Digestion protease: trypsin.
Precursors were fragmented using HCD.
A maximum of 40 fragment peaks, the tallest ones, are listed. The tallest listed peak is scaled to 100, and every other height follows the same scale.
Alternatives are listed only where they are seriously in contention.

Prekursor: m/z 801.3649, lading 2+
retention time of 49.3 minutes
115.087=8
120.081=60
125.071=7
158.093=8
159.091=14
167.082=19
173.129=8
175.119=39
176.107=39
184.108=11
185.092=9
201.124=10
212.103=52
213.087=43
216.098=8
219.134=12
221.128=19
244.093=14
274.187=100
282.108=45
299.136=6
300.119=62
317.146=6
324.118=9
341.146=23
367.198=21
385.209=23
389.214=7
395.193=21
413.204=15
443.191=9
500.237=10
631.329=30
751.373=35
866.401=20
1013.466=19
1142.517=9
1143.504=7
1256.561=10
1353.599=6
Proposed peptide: FTPNEFDSFQDVR
P(correct): 99%
Modifications: none | Calculated mass: 1600.7158 Da | Bond coverage: 9 of 12 | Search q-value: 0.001 | Observed mass: 1600.715 Da | Termini: one end was not made by the enzyme | Order not fixed by the main ion series: F1-T2, S8-Q10
Labelled peaks:
mz,ion
274.187,y2+
120.081,immonium F
212.103,int. PN
175.119,y1+
751.373,y6+
341.146,int. PNE
866.401,y7+
1013.466,y8+
221.128,a2+
244.093,int. NE
184.108,int. PN-CO
1256.561,y10+
1142.517,y9+
443.191,b4-NH3+
216.098,int. NE-CO
158.093,y1-NH3+
389.214,y3+
1353.599,y11+